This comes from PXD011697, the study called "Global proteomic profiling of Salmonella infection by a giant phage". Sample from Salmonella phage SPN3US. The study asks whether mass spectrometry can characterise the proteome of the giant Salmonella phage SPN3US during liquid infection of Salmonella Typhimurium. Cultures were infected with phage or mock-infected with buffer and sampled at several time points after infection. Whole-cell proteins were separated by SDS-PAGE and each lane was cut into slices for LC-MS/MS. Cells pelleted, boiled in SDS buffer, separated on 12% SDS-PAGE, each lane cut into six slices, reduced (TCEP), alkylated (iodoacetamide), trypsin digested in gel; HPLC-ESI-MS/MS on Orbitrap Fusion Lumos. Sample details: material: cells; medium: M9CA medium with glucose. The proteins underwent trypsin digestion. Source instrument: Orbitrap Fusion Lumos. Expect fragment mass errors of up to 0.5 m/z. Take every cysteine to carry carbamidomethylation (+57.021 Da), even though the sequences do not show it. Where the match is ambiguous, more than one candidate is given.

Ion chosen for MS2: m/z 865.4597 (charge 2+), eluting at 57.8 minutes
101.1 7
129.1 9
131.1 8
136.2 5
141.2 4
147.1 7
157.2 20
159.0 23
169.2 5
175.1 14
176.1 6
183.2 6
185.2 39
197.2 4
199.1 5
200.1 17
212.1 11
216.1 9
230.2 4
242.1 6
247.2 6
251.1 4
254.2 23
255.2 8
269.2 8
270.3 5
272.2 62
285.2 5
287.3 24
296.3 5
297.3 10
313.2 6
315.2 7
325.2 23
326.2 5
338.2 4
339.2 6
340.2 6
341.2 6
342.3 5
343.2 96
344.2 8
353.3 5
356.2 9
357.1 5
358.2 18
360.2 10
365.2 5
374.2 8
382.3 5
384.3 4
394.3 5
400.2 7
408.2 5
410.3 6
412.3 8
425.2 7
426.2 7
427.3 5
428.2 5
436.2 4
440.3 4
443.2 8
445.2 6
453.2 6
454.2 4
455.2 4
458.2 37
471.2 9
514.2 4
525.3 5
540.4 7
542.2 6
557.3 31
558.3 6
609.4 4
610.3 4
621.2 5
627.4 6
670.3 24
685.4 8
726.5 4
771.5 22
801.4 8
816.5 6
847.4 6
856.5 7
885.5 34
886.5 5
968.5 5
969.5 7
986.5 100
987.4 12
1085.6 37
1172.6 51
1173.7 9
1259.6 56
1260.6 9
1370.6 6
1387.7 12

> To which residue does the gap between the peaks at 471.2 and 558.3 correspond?
Here the gap is 87.1, a match for serine (S) with its residue mass of 87.0.

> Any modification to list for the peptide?
None to report.

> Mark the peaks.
{"157.2": "a2", "175.1": "y1", "185.2": "b2", "254.2": "b3-H2O or y2-H2O", "272.2": "y2 or b3", "315.2": "a4", "325.2": "b4-H2O or y3-H2O", "343.2": "y3", "443.2": "a5 or y8++", "453.2": "b5-H2O", "458.2": "y4", "471.2": "b5", "557.3": "y5", "558.3": "b6", "627.4": "b7-H2O", "670.3": "y6", "685.4": "y13-H2O++", "726.5": "b8-H2O", "771.5": "y7", "856.5": "p-H2O++", "885.5": "y8", "886.5": "y8 isotope", "968.5": "y9-H2O", "969.5": "y9-NH3", "986.5": "y9", "987.4": "y9 isotope", "1085.6": "y10", "1172.6": "y11", "1173.7": "y11 isotope", "1259.6": "y12", "1260.6": "y12 isotope", "1387.7": "y13 or b14"}

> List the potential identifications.
IASAQSSVTNTLVDAPR
Confidence in the match: 0.98

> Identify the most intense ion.
m/z: 986.5 | Ion: y9 | Description: the last 9 residues (TNTLVDAPR), charge 1+

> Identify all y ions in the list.
y1, y3, y4, y5, y6, y7, y8, y9, y10, y11 and y12.

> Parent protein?
Uncharacterized protein (SPN3US_0169, G5DER2), residues 1000 to 1016.

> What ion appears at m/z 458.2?
The peak at m/z 458.2 is y4: the last 4 residues (DAPR), charge 1+.